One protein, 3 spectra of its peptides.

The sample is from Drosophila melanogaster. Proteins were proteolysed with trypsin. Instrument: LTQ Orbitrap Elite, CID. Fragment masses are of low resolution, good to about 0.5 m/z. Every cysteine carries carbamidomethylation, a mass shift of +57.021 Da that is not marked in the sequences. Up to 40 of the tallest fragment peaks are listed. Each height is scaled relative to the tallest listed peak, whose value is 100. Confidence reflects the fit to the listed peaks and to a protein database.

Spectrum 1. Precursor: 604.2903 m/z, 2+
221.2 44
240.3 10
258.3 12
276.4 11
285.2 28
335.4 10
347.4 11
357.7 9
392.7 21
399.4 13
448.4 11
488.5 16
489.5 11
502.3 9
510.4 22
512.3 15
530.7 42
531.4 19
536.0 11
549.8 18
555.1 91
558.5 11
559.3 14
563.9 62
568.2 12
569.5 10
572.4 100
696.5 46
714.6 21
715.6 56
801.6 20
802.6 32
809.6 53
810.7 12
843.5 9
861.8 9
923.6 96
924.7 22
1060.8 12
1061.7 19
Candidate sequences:
1) M[Oxidation]HNLVSYAEK, probability 99%
Fragment annotation:
m/z 258.3: y2-H2O
m/z 276.4: y2
m/z 285.2: b2
m/z 347.4: y3
m/z 399.4: b3
m/z 510.4: y4
m/z 512.3: b4
m/z 530.7: y9++
m/z 696.5: y6
m/z 809.6: y7
m/z 810.7: y7 13C
m/z 843.5: b7-H2O
m/z 923.6: y8
m/z 924.7: y8 13C
m/z 1060.8: y9
m/z 1061.7: b9

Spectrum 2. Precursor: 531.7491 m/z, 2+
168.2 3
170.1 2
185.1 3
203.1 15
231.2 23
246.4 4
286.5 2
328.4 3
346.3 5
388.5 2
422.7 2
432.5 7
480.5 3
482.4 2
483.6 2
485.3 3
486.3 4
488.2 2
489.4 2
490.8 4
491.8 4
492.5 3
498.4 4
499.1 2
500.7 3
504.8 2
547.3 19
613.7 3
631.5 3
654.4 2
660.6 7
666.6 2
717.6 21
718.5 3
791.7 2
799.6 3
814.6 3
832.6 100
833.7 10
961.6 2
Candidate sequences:
1) TEDGLDGEVK, probability 99%
Fragment annotation:
m/z 203.1: a2
m/z 231.2: b2
m/z 246.4: y2
m/z 328.4: b3-H2O
m/z 346.3: b3
m/z 432.5: y4
m/z 498.4: b5-H2O
m/z 547.3: y5
m/z 631.5: b6
m/z 660.6: y6
m/z 717.6: y7
m/z 718.5: y7 13C
m/z 799.6: b8-H2O
m/z 814.6: y8-H2O
m/z 832.6: y8
m/z 833.7: y8 13C
m/z 961.6: y9

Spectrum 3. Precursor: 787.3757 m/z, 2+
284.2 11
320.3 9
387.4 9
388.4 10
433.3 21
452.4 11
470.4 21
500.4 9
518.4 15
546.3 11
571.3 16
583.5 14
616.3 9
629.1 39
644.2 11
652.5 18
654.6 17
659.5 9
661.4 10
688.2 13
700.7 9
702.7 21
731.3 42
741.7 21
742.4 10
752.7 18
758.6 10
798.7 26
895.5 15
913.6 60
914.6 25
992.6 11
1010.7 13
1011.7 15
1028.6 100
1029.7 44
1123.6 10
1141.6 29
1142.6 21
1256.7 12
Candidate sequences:
1) LGFDIDDGSALADHK, probability 99%
Fragment annotation:
m/z 284.2: y2
m/z 433.3: b4
m/z 452.4: y4-H2O
m/z 470.4: y4
m/z 518.4: a5
m/z 546.3: b5
m/z 571.3: y11++
m/z 583.5: y5
m/z 629.1: y12++
m/z 654.6: y6
m/z 661.4: b6
m/z 702.7: y13++
m/z 731.3: y14++
m/z 741.7: y7
m/z 758.6: b7-H2O
m/z 798.7: y8
m/z 895.5: y9-H2O
m/z 913.6: y9
m/z 914.6: y9 13C
m/z 1010.7: y10-H2O
m/z 1028.6: y10
m/z 1029.7: y10 13C
m/z 1141.6: y11
m/z 1142.6: y11 13C
m/z 1256.7: y12

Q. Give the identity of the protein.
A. histone acetyltransferase (nej, M9MS40).